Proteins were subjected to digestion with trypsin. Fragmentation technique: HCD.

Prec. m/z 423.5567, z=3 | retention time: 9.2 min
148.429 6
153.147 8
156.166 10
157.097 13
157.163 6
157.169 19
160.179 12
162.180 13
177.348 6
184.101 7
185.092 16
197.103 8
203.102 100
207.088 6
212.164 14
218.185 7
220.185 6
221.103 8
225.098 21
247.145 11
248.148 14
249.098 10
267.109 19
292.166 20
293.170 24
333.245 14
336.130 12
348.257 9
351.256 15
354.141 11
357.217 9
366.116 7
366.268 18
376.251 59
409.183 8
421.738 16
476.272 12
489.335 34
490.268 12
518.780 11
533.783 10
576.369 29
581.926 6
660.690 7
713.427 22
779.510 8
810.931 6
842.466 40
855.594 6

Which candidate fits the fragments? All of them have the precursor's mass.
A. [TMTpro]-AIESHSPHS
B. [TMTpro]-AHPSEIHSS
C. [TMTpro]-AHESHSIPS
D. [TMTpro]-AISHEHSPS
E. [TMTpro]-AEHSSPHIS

D, i.e. [TMTpro]-AISHEHSPS. b and y ions with a match: 4 for A, 1 for B, 3 for C, 10 for D and 1 for E.

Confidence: very high
Fragment assignments: 203.102: y2; 376.251: b1; 489.335: b2; 576.369: b3; 713.427: b4; 357.217: b4^2; 842.466: b5; 421.738: b5^2; 490.268: b6^2; 533.783: b7^2; 185.092: y2-H2O; 409.183: y4-H2O; 348.257: a1; 197.103: int. SH-CO; 207.088: int. SH-H2O; 225.098: int. SH; 249.098: int. HE-H2O; 267.109: int. HE; 336.130: int. SHE-H2O; 354.141: int. SHE